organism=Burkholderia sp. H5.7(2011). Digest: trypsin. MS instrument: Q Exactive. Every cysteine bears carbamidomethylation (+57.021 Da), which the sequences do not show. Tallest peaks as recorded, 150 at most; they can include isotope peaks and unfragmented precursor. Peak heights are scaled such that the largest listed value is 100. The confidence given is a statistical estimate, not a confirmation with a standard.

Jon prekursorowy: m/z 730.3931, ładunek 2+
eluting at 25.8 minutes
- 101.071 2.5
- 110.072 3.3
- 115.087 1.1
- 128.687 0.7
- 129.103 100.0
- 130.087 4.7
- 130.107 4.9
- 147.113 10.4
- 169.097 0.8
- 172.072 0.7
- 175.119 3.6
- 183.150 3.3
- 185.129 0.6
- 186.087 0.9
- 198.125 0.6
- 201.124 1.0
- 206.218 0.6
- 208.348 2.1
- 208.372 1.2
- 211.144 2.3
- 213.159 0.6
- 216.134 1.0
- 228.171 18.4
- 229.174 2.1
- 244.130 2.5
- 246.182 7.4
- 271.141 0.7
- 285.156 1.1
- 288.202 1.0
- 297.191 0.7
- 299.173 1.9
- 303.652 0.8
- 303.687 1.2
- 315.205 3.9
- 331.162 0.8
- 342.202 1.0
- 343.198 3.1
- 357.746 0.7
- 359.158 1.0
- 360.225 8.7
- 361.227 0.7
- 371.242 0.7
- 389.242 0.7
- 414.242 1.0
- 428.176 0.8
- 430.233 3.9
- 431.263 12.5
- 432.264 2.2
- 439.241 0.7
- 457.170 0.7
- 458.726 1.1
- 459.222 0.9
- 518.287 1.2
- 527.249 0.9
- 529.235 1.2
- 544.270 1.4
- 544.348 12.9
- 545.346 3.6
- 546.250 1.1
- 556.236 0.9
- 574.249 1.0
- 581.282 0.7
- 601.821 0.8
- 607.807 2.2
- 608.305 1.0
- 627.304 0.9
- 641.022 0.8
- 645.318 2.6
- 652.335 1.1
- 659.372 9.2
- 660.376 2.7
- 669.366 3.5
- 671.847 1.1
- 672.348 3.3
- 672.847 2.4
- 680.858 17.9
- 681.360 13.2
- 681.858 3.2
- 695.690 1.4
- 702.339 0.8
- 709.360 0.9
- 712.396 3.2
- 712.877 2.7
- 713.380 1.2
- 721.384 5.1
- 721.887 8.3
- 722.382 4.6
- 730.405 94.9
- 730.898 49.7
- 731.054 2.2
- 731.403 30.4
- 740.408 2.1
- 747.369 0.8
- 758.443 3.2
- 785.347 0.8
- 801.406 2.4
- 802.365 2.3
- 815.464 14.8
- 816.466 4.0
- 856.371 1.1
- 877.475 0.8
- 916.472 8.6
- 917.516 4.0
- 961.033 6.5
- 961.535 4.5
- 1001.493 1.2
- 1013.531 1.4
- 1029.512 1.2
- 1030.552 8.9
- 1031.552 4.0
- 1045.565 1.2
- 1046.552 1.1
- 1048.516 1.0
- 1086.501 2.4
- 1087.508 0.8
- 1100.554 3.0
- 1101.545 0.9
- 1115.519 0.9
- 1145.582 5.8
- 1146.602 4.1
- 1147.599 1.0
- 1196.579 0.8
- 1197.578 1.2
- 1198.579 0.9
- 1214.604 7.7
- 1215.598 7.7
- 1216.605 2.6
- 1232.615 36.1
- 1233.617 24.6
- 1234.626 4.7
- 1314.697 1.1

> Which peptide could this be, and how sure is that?
#1 VKSDNTGVDIANVK - 0.99

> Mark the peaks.
m/z 147.113: y1
m/z 246.182: y2
m/z 360.225: y3
m/z 431.263: y4
m/z 544.348: y5
m/z 659.372: y6
m/z 758.443: y7
m/z 815.464: y8
m/z 1030.552: y10
m/z 1145.582: y11
m/z 1232.615: y12
m/z 680.858: y13++
m/z 228.171: b2
m/z 315.205: b3
m/z 430.233: b4
m/z 544.270: b5
m/z 645.318: b6
m/z 702.339: b7
m/z 801.406: b8
m/z 458.726: b9++
m/z 1029.512: b10
m/z 1100.554: b11
m/z 1214.604: b12
m/z 607.807: b12++
m/z 129.103: y1-H2O
m/z 130.087: y1-NH3
m/z 343.198: y3-NH3
m/z 414.242: y4-NH3
m/z 1013.531: y10-NH3
m/z 671.847: y13-H2O++
m/z 672.348: y13-NH3++
m/z 211.144: b2-NH3
m/z 297.191: b3-H2O
m/z 527.249: b5-NH3
m/z 627.304: b6-H2O
m/z 1196.579: b12-H2O
m/z 1197.578: b12-NH3
m/z 721.384: parent-H2O++
m/z 721.887: parent-NH3++
m/z 185.129: IA internal
m/z 186.087: AN internal
m/z 198.125: KS-H2O internal
m/z 216.134: KS internal
m/z 285.156: ANV internal
m/z 299.173: IAN internal
m/z 331.162: KSD internal
m/z 130.107: y1-H2O 13C
m/z 229.174: b2 13C
m/z 361.227: y3 13C
m/z 432.264: y4 13C
m/z 545.346: y5 13C
m/z 608.305: b12++ 13C
m/z 660.376: y6 13C
m/z 672.847: y13-NH3++ 13C
m/z 681.360: y13++ 13C
m/z 681.858: y13++ 13C2
m/z 722.382: parent-NH3++ 13C
m/z 816.466: y8 13C
m/z 1031.552: y10 13C
m/z 1198.579: b12-NH3 13C
m/z 1215.598: b12 13C
m/z 1216.605: b12 13C2
m/z 1233.617: y12 13C
m/z 1234.626: y12 13C2